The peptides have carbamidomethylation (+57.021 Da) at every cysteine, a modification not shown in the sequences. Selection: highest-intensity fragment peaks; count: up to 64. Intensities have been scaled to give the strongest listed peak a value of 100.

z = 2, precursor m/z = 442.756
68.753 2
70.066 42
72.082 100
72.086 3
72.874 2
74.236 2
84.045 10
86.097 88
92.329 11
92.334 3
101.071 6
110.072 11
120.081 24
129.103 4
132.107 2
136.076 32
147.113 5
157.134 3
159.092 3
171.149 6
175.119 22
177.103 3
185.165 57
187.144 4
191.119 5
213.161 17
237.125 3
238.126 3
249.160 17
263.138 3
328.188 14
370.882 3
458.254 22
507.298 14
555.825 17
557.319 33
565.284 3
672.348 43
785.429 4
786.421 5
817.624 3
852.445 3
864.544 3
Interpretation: VLDVPWR
ID confidence: secure
Modifications: none; Calculated mass: 883.4916 Da; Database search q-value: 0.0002; Protein: Lymphocyte antigen 75 (Ly75, Q60767); Protein's organism: Mus musculus; Measured neutral mass: 883.497 Da; Order not fixed by the main ion series: P5-W6
Ion assignments: 70.066 P immonium, 72.082 V immonium, 86.097 L/I immonium, 159.092 W immonium, 175.119 y1, 185.165 a2, 213.161 b2, 328.188 b3, 458.254 y3, 557.319 y4, 672.348 y5, 785.429 y6

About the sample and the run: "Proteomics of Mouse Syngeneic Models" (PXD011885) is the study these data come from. The sample originates from Mus musculus. Conditions of this sample: strain: F9; tumor type: teratocarcinoma; extract: membrane-enriched fraction. Proteins were proteolysed with trypsin. For these measurements the instrument was Q Exactive and fragmentation was done by HCD.